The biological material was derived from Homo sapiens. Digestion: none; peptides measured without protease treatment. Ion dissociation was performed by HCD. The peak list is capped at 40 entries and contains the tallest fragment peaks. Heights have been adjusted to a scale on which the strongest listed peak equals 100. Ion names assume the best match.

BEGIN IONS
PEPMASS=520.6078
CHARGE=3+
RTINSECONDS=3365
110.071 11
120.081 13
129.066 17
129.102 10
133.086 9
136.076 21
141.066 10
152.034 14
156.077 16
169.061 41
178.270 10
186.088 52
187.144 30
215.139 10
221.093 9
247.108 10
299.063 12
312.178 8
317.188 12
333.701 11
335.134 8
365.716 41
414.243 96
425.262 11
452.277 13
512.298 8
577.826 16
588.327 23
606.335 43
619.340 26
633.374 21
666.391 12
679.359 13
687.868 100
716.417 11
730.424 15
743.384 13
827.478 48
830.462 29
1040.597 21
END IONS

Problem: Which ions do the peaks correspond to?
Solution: 110.071 is Imm-H, 136.076 is Imm-Y, 156.077 is y1, 169.061 is b2-NH3, 186.088 is b2, 221.093 is internal-YG, 312.178 is y2, 335.134 is internal-YGN, 425.262 is y3, 577.826 is y9 2+, 588.327 is y4, 606.335 is y10 2+, 679.359 is y11-NH3 2+, 687.868 is y11 2+, 716.417 is y5, 743.384 is y12-NH3 2+, 830.462 is y6, 1040.597 is y8

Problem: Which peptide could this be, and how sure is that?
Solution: GQYGNPLNKYIRH
How sure: high, 99%

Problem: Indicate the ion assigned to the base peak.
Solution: m/z 687.868: y11 2+, the last 11 residues (YGNPLNKYIRH), charge 2+.

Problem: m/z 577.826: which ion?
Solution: For m/z 577.826, the assignment is y9 2+: the last 9 residues (NPLNKYIRH), charge 2+.